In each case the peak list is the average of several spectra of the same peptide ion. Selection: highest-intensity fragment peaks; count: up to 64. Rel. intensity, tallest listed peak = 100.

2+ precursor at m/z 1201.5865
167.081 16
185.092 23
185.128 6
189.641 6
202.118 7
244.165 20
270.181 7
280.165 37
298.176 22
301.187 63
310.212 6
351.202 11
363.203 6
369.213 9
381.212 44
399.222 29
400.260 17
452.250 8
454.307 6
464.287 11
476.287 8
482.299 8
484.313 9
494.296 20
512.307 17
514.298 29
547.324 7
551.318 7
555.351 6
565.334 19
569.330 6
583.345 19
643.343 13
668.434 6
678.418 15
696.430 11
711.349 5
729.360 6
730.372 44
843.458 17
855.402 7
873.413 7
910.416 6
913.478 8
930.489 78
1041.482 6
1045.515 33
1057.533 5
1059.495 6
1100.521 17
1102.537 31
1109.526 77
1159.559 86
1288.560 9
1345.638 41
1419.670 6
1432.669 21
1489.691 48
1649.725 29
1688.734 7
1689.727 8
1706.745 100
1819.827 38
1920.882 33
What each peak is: 244.165 y2 +PK | 301.187 y3 +G | 400.260 y4 +V | 514.298 y5 +N | 643.343 y6 +E | 730.372 y7 +S | 843.458 y8 +I | 930.489 y9 +S | 1045.515 y10 +N(deam) | 1102.537 y11 +G | 1159.559 y12 +G | 1345.638 y13 +W | 1432.669 y14 +S | 1489.691 y15 +G | 1649.725 y16 +C(cam) | 1706.745 y17 +G | 1819.827 y18 +L | 910.416 y18^2 | 1920.882 y19 +T | 1109.526 y22^2 +PSL | 185.128 b2 +LA | 369.213 b4 +PS | 482.299 b5 +L | 583.345 b6 +T | 696.430 b7 +L | 913.478 b9 +GC(cam) | 1057.533 b11 +GS | 1688.734 y17-H2O | 1689.727 y17-NH3 | 1100.521 y22-H2O^2 | 351.202 b4-H2O | 464.287 b5-H2O | 565.334 b6-H2O | 678.418 b7-H2O | 454.307 a5 | 555.351 a6 | 668.434 a7 | 167.081 internal-PS-H2O | 185.092 internal-PS | 280.165 internal-PSL-H2O | 298.176 internal-PSL | 399.222 internal-PSLT | 512.307 internal-PSLTL | 569.330 internal-PSLTLG
Candidate: LAPSLTLGC(cam)GSWGGN(deam)SISENVGPK (firm)
PTMs: carbamidomethylation on C9 and deamidation on N15; Molecular formula: C103H164N28O36S; Calculated mass: 2401.1584 Da; Taxon: Escherichia coli; Residues the ladder does not order: L1-A2, P3-S4, P23-K24

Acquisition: Sample: Escherichia coli. Precursor fragmentation: HCD.